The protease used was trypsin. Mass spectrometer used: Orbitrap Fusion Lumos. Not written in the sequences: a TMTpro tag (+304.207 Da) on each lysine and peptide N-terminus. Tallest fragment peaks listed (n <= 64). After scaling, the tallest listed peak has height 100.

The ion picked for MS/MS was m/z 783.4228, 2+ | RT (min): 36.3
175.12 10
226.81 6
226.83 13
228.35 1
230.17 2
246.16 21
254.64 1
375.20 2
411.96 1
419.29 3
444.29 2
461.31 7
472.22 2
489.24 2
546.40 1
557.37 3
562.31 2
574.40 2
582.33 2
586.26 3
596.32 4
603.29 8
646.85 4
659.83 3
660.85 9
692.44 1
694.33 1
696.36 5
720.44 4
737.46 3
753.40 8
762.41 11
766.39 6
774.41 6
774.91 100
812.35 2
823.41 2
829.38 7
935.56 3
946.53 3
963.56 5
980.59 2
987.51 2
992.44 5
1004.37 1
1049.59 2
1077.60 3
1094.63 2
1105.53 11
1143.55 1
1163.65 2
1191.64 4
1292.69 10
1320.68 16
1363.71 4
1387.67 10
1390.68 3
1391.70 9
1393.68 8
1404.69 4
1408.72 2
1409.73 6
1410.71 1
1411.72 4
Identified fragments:
y(1)+: 175.12
y(2)+: 246.16
y(3)+: 375.20
b(1)+: 461.31
y(4)-NH3+: 472.22
y(4)+: 489.24
a(2)+: 546.40
b(2)-NH3+: 557.37
b(2)+: 574.40
y(5)-NH3+: 586.26
b(7)++: 596.32
y(5)+: 603.29
b(8)++: 660.85
b(9)++: 696.36
b(3)-NH3+: 720.44
b(3)+: 737.46
prec-H2O++: 774.41
prec-NH3++: 774.91
y(7)-NH3+: 812.35
y(7)+: 829.38
a(5)+: 935.56
b(5)-NH3+: 946.53
b(5)+: 963.56
y(8)+: 992.44
b(6)+: 1077.60
y(9)+: 1105.53
a(7)+: 1163.65
b(7)+: 1191.64
a(8)+: 1292.69
b(8)+: 1320.68
Suggested sequence: RLYPENNEAR
Certainty: 99%
Mods: only the fixed ones; Monoisotopic mass: 1564.8282 Da; Intensity explained: 67%; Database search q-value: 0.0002; Measured neutral mass: 1564.831 Da